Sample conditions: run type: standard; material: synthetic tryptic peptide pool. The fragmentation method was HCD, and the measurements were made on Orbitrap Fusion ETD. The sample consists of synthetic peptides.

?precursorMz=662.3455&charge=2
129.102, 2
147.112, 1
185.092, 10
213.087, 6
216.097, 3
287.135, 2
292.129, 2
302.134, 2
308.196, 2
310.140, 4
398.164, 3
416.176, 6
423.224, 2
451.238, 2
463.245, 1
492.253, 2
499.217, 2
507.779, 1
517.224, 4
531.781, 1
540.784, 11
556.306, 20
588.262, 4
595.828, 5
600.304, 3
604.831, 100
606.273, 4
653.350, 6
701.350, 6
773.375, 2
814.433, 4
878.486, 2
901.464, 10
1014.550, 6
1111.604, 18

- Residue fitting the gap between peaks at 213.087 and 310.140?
  Observed difference: 97.053. Matching residue: proline (P). Residue mass: 97.053.

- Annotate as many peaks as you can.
  147.11 [y1 +K] | 463.25 [y3 +C(cam)R] | 600.30 [y4 +H] | 701.35 [y5 +T] | 814.43 [y6 +I] | 901.46 [y7 +S] | 451.24 [y7²⁺] | 1014.55 [y8 +L] | 507.78 [y8²⁺] | 1111.60 [y9 +P] | 556.31 [y9²⁺] | 604.83 [y10²⁺ +P] | 213.09 [b2 +DP] | 310.14 [b3 +P] | 423.22 [b4 +L] | 129.10 [y1-H2O] | 595.83 [y10-H2O²⁺] | 292.13 [b3-H2O] | 185.09 [a2] | 308.20 [int(PPL)]

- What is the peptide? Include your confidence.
  1) DPPLSITHC(cam)RK	firm, 99%